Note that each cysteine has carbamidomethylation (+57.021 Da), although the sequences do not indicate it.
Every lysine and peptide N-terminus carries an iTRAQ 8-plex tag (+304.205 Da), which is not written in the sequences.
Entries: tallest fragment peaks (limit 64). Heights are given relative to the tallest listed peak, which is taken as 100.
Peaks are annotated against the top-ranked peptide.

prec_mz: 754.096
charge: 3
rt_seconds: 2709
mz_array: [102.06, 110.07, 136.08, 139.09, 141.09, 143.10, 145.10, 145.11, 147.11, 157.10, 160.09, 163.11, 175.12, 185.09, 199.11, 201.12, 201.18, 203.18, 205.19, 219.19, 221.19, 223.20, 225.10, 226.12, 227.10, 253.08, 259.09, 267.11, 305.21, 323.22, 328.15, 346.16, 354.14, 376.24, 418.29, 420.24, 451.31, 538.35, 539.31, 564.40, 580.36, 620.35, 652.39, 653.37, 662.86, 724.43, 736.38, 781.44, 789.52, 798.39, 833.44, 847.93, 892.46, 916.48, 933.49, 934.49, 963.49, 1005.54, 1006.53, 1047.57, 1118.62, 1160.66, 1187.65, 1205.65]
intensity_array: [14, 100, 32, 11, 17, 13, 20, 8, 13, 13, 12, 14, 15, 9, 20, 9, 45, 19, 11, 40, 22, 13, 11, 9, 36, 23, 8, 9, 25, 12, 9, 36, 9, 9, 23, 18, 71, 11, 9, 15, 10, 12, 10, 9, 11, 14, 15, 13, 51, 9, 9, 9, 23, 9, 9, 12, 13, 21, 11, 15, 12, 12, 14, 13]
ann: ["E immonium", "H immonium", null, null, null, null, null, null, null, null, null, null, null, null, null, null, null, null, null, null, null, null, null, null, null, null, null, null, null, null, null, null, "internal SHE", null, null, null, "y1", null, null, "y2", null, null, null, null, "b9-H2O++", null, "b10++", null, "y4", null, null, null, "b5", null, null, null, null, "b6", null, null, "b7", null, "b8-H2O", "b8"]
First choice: TVEEELLSHEPQLK, probability 0.99
PTMs: only the fixed ones; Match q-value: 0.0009; From protein: Spectrin beta chain (C7M84_024728, A0A423U089); Organism: Penaeus vannamei; Neutral mass: 2259.266 Da

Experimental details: The sample derives from Penaeus vannamei. The enzyme used for digestion was trypsin. The instrument used was Q Exactive HF.